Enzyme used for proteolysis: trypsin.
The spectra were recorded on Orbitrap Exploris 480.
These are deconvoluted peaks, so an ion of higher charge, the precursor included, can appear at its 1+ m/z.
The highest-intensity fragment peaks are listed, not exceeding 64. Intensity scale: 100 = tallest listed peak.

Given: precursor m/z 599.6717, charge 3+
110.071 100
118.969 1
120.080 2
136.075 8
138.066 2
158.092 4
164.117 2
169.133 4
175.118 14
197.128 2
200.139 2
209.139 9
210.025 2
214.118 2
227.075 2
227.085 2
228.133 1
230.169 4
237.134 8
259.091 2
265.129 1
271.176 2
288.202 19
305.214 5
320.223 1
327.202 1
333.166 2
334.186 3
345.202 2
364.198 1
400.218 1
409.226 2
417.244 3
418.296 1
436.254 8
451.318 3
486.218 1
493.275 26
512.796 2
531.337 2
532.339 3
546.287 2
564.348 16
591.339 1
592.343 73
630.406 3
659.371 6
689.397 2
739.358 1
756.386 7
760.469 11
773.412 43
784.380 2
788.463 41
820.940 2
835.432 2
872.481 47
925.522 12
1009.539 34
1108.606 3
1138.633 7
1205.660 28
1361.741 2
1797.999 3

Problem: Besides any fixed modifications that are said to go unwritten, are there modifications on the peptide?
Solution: Yes, it carries a TMTpro tag on the N-terminus.

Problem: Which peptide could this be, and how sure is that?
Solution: [+304.2071]-MGVPVHVNIEEIR
Posterior probability: 99%

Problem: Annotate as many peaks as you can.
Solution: 110.07 (imm. H) | 592.34 (b3+) | 872.48 (y7+) | 773.41 (y6+) | 788.46 (b5+) | 1009.54 (y8+) | 1205.66 (y10+) | 493.28 (b2+) | 288.20 (y2+) | 564.35 (a3+) | 175.12 (y1+) | 925.52 (b6+) | 760.47 (a5+) | 209.14 (internal VH-CO) | 237.13 (internal VH) | 436.25 (b1+) | 756.39 (y6-NH3+) | 1138.63 (b8+) | 659.37 (y5+) | 305.21 (whole tag) | 158.09 (y1-NH3+) | 169.13 (internal VP-CO) | 334.19 (internal PVH) | 1108.61 (y9+) | 417.24 (y3+) | 689.40 (b4+) | 271.18 (y2-NH3+) | 546.29 (y4+) | 1361.74 (y12+) | 200.14 (internal NI-CO) | 214.12 (internal VN) | 512.80 (b7++) | 197.13 (internal VP) | 259.09 (internal EE) | 327.20 (internal VNI) | 228.13 (internal NI) | 486.22 (internal NIEE) | 400.22 (y3-NH3+)

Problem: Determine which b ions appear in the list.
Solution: b1, b2, b3, b4, b5, b6, b7 and b8.

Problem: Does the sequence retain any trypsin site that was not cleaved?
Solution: It has none.

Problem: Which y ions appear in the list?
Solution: y1, y2, y3, y4, y5, y6, y7, y8, y9, y10 and y12.